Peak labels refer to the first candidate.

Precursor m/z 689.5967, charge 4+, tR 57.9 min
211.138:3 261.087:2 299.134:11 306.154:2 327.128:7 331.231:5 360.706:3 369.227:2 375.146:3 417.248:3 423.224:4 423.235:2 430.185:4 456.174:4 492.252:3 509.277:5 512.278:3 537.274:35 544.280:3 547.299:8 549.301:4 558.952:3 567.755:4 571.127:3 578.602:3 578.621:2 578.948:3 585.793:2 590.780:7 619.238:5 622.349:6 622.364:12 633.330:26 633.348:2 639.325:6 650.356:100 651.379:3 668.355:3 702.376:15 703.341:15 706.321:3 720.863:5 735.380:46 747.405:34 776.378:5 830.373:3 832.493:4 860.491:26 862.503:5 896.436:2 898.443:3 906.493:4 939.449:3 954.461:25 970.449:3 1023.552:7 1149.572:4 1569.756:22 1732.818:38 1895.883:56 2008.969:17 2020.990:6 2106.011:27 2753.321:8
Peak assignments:
331.231: y3 +AIK
547.299: y5 +TD
735.380: y7 +TS
1149.572: y11
639.325: y12++ +K
720.863: y13++ +Y
1569.756: y14 +E
1732.818: y15 +Y
1895.883: y16 +Y
2008.969: y17 +I
2106.011: y18 +P
423.235: b4
537.274: b5 +N
650.356: b6 +L
747.405: b7 +P
860.491: b8 +I
1023.552: b9 +Y
512.278: b9++
954.461: b16++
2020.990: b17 +I
776.378: y14-H2O++
939.449: y16-H2O++
633.330: b6-NH3
509.277: a5
622.364: a6
832.493: a8
375.146: int STDA
456.174: int YYE
619.238: int YYEY
ID: THLANLPIYYEYKEDGITSTDAIK
Match confidence: 0.99
Competing matches: none close
Error: -6.4 ppm | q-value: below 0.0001 | Residues whose order the peaks leave open: T1-A4, E14-G16, T18-S19, T20-D21, A22-K24

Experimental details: Proteins were subjected to digestion with trypsin.